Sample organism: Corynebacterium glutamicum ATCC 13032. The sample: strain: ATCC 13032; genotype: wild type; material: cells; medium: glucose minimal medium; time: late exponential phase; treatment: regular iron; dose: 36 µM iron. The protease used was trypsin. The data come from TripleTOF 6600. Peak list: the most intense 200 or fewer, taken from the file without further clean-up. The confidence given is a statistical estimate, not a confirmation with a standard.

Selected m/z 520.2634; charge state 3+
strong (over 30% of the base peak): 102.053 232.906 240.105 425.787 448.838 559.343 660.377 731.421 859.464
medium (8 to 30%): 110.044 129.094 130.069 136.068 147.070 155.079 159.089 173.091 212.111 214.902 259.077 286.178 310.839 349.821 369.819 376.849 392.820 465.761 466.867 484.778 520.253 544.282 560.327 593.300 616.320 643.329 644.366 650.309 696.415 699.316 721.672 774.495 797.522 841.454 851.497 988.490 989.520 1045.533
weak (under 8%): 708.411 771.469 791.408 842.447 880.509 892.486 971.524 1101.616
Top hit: AEEQLEQATGAQKR
Probability correct: 90%
PTMs: none; Calculated mass: 1557.7747 Da; Mass error: -4.1 ppm; Cleavages seen: 4 of 13; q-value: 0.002; Protein's organism: Corynebacterium glutamicum
Identified fragments:
660.377,y6
731.421,y7
859.464,y8
173.091,a2
841.454,y8-H2O
842.447,y8-NH3
1101.616,y10